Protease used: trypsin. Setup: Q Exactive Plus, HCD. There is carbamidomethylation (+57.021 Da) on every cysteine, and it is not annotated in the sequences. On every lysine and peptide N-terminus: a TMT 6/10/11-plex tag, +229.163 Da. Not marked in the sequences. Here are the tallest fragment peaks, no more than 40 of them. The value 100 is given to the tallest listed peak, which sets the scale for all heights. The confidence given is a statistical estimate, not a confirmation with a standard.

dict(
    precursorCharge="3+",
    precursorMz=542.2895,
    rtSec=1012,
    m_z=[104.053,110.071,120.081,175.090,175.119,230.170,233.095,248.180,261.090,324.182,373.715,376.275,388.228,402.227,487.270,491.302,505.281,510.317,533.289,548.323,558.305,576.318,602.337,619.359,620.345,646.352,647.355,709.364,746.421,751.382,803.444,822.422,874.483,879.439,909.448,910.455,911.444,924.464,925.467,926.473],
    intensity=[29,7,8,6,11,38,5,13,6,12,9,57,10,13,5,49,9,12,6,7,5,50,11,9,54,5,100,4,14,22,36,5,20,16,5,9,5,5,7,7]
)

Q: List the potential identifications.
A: STSAAVGAMEDK - confident

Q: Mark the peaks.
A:
104.05: immonium M
230.17: cleaved tag
233.10: ME-CO internal
261.09: ME internal
376.28: y1
487.27: b3-H2O
491.30: y2
505.28: b3
548.32: a4
558.31: b4-H2O
576.32: b4
602.34: y3-H2O
619.36: a5
620.35: y3
647.36: b5
746.42: b6
751.38: y4
803.44: b7
822.42: y5
874.48: b8
879.44: y6

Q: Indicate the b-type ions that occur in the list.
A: b3, b4, b5, b6, b7 and b8.